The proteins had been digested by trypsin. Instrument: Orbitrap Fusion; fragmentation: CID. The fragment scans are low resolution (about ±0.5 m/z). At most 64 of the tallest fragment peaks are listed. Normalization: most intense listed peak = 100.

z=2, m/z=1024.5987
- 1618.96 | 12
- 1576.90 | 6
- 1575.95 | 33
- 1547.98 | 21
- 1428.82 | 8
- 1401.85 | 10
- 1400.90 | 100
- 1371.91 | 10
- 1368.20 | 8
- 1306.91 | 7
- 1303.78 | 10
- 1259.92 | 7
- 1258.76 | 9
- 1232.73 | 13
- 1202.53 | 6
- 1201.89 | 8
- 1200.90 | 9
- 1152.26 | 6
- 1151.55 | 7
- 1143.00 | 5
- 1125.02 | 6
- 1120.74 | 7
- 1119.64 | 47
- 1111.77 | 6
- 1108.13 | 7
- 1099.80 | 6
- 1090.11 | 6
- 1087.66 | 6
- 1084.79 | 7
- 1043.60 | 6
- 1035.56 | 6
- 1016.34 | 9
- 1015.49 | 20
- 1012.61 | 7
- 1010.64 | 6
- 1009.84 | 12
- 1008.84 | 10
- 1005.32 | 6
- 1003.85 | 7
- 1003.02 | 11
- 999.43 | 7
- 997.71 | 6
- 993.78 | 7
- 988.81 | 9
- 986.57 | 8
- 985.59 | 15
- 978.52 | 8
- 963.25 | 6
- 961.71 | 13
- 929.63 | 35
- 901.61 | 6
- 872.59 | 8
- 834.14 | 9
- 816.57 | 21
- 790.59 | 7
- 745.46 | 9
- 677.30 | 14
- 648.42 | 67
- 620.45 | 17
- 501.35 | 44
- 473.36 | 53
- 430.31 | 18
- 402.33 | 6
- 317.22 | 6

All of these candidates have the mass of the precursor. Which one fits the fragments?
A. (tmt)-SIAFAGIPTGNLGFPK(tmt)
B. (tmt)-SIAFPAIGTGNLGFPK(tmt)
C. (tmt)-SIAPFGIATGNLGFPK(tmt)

Answer: B, (tmt)-SIAFPAIGTGNLGFPK(tmt).

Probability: 99%
Fragment annotation: 317.22 [b1], 402.33 [a2], 430.31 [b2], 473.36 [y2 or a3], 501.35 [b3], 620.45 [y3], 648.42 [b4], 677.30 [y4], 745.46 [b5], 790.59 [y5], 816.57 [b6], 901.61 [a7], 929.63 [b7], 961.71 [y7], 1015.49 [p-H2O++], 1087.66 [b9], 1119.64 [y9], 1120.74 [y9 isotope], 1232.73 [y10], 1258.76 [b11], 1259.92 [b11 isotope], 1303.78 [y11], 1371.91 [b12], 1400.90 [y12], 1401.85 [y12 isotope], 1428.82 [b13], 1547.98 [y13], 1575.95 [b14], 1576.90 [b14 isotope], 1618.96 [y14]